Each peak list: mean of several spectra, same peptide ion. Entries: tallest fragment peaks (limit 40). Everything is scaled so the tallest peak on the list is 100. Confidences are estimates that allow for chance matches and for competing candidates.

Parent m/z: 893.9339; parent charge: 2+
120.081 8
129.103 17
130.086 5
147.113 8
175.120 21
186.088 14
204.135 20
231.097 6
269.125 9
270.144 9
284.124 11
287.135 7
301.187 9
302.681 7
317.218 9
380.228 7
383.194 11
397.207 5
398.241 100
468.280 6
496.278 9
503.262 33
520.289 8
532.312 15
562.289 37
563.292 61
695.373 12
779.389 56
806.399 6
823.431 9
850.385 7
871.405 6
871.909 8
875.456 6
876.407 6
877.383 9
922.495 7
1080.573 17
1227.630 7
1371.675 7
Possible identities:
  ANTEGSFGTVQYSQIGK: 99%
Modified residues: none; Chemical formula: C77H119N21O28; Calculated mass: 1785.8533 Da; Share of listed intensity explained: 28%; Bond coverage: 11 of 16; Protein: Fe(3+) dicitrate transport protein FecA (fecA, P13036); Residues: 542-558; Organism: Escherichia coli; Residues whose order the peaks leave open: A1-N2, E4-S6, G8-T9, S13-Q14
Peak assignments:
147.113 → y1
204.135 → y2
317.218 → y3
532.312 → y5
695.373 → y6
823.431 → y7
922.495 → y8
1080.573 → y10
1227.630 → y11
186.088 → b2
287.135 → b3
129.103 → y1-18
130.086 → y1-17
806.399 → y7-17
269.125 → b3-18
120.081 → Imm-F

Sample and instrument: The sample analysed here came from Escherichia coli. Fragmentation was done with HCD.